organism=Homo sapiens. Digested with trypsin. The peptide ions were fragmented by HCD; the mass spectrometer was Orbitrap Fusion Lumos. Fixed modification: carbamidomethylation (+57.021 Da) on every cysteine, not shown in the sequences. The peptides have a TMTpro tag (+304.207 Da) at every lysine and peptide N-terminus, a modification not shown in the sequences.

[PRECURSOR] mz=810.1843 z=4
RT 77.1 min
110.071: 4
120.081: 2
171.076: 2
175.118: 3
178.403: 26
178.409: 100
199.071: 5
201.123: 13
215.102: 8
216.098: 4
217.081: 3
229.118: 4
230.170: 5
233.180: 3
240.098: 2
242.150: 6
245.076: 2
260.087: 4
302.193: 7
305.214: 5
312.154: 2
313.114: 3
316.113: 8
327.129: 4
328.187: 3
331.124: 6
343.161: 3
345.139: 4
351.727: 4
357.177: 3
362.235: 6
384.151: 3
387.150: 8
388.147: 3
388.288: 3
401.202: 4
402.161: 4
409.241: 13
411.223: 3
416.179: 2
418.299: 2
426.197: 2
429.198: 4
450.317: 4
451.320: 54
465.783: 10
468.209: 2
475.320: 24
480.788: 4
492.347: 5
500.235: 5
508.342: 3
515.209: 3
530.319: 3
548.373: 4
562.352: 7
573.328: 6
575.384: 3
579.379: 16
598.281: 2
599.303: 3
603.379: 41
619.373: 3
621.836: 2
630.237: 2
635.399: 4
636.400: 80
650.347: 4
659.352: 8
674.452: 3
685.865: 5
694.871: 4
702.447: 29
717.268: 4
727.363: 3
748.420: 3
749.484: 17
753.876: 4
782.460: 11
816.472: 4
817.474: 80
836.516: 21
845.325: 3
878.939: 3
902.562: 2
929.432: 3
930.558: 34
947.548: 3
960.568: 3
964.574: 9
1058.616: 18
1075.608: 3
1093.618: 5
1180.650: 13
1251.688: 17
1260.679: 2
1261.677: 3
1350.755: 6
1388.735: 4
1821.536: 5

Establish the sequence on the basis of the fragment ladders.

Since the precursor at m/z 810.1843 has charge 4+, its neutral mass is 3236.708 Da.

y series, reading in from the C-terminus, initial value water plus a proton (19.018):
y1 451.320: +432.302 = K(+304.21)
y2 579.379: +128.059 = Q
y3 636.400: +57.021 = G
y4 749.484: +113.084 = L/I
y5 836.516: +87.032 = S
y6 964.574: +128.058 = Q
y7 1093.618: +129.044 = E
y8 1180.650: +87.032 = S
y9 1251.688: +71.038 = A
y10 1350.755: +99.067 = V
End of the y ladder to MH+: 1886.96 = a gap that this step does not resolve

b-ion series, N-terminus onward, starting at 1.007 (a proton):
b1 362.235: +361.228 = G with the terminal +304.21
b2 475.320: +113.085 = L/I
b3 603.379: +128.059 = Q
b4 702.447: +99.068 = V
b5 817.474: +115.027 = D
b6 930.558: +113.084 = L/I
b7 1058.616: +128.058 = Q
b9 1260.679: +202.063 = a gap that could be A + M, or D + S
b(n) 1388.735: +128.056 = a gap that could be Q, or A + G

Across the two ladders, b 1388.735 to the complement of y 1350.755: 499.23 = a gap that this step does not resolve

Combined: GLQVDLQ<202.063><128.056><499.23>VASEQSLGQK. These steps give only the mass of each gap. L is written for L/I.

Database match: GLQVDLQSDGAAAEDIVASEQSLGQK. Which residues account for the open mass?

- SD: calculated 202.059, observed 202.063
- GA: calculated 128.059, observed 128.056
- AAEDI: calculated 499.228, observed 499.23
The whole peptide comes to 3236.702 Da, against 3236.708 measured.

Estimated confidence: 0.99
Annotated peaks: internal SE-H2O at 199.071; internal SL at 201.123; internal VD at 215.102; internal QS at 216.098; internal SE at 217.081; internal DL at 229.118; internal LQ at 242.150; internal ED at 245.076; internal SDG at 260.087; whole tag at 305.214; internal QSD-H2O at 313.114; internal AED at 316.113; internal SEQ-H2O at 327.129; internal VDL at 328.187; internal QSD at 331.124; internal QVD at 343.161; internal SEQ at 345.139; internal DLQ at 357.177; b1 at 362.235; internal AAED at 387.150; internal QSDG at 388.147; internal ASEQ at 416.179; internal AEDI at 429.198; y1 at 451.320; b2 at 475.320; y2-NH3 at 562.352; a3 at 575.384; y2 at 579.379; b3 at 603.379; y3-NH3 at 619.373; y3 at 636.400; a4 at 674.452; b4 at 702.447; y4 at 749.484; b5 at 817.474; y5 at 836.516; a6 at 902.562; b6 at 930.558; y6-NH3 at 947.548; y6 at 964.574; b7 at 1058.616; y7-H2O at 1075.608; y7 at 1093.618; y8 at 1180.650; y9 at 1251.688; b9 at 1260.679; b9 M+1 at 1261.677; y10 at 1350.755; b11 at 1388.735